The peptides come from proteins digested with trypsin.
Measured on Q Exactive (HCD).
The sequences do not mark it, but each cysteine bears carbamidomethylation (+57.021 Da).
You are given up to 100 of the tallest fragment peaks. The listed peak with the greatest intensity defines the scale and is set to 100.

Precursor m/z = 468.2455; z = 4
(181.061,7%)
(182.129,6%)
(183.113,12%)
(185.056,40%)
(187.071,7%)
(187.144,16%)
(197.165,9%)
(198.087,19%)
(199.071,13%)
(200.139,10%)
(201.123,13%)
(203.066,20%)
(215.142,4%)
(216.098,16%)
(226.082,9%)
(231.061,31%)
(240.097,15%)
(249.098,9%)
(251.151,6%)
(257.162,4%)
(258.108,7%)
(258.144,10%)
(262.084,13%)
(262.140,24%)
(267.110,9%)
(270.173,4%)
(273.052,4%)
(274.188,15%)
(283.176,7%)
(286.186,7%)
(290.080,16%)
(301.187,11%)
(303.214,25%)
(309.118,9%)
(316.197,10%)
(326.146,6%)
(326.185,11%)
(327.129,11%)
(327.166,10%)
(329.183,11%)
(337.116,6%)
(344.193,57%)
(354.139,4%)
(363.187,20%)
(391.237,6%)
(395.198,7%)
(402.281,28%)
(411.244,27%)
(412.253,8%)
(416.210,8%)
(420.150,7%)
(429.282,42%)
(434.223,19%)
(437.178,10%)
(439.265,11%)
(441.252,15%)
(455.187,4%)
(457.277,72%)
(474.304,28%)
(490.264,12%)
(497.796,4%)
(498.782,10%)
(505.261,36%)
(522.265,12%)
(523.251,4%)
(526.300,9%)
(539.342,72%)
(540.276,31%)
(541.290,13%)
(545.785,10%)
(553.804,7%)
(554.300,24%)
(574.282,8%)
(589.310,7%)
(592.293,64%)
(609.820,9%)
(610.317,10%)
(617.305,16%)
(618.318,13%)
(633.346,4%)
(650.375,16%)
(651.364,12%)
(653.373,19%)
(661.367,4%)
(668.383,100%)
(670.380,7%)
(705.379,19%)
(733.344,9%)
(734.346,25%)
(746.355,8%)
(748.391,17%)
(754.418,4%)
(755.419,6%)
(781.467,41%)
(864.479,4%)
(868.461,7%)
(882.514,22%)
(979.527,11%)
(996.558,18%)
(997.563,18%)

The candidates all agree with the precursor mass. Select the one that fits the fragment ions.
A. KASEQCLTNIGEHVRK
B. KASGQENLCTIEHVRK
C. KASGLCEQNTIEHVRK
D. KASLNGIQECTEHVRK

KASGLCEQNTIEHVRK, labeled C. b and y ions with a match: 8 for A, 11 for B, 16 for C and 7 for D.

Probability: 99%
Assignments: b2-H2O (182.13), b2-NH3 (183.11), internal NT-H2O (198.09), b2 (200.14), internal NT (216.10), internal EQ-H2O (240.10), internal EH-H2O (249.10), internal EQ (258.11), internal SGL (258.14), internal CE-CO (262.08), internal EH (267.11), y4 2+ (270.17), y2-NH3 (286.19), internal CE (290.08), y2 (303.21), a4 (316.20), b4-H2O (326.19), b4-NH3 (327.17), internal NTI (329.18), b4 (344.19), y6 2+ (391.24), y3 (402.28), a5 (429.28), b5-H2O (439.27), b5 (457.28), y8-NH3 2+ (490.26), y8 2+ (498.78), b14 3+ (523.25), y4 (539.34), y9-H2O 2+ (553.80), y9-NH3 2+ (554.30), a6 (589.31), b6 (617.31), y5-H2O (650.38), y5 (668.38), b7 (746.36), y6 (781.47), y7 (882.51), y8-NH3 (979.53), y8 (996.56), y8 isotope (997.56)